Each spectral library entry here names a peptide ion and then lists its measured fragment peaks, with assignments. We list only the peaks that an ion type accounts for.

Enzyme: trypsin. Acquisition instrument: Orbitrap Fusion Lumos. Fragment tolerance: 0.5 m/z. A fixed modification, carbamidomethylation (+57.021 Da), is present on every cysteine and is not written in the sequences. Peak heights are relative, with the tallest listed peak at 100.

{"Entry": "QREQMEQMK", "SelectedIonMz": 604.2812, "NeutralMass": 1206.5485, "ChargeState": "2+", "mz": [930.32, 913.34, 802.31, 785.30, 784.25, 673.32, 666.27, 656.27, 645.30, 595.48, 542.33, 535.26, 525.20, 406.19, 397.04, 389.17, 388.17, 285.22, 278.18, 268.21, 260.16, 147.12, 129.13, 104.10, 101.12], "rel_int": [56, 11, 90, 10, 7, 29, 7, 9, 15, 100, 21, 8, 10, 9, 7, 22, 17, 10, 40, 9, 7, 53, 48, 32, 6], "label": ["b7", "b7-NH3", "b6", "b6-NH3", "b6-H2O", "b5", "y5", "b5-NH3", "a5", "parent-H2O^2", "b4", "y4", "b4-NH3", "y3", "b3-NH3", "y3-NH3", "y3-H2O", "b2", "y2", "b2-NH3 or y4^2", "y2-H2O", "y1", "y1-H2O", "imm. M", "a1"]}
Certainty: near certain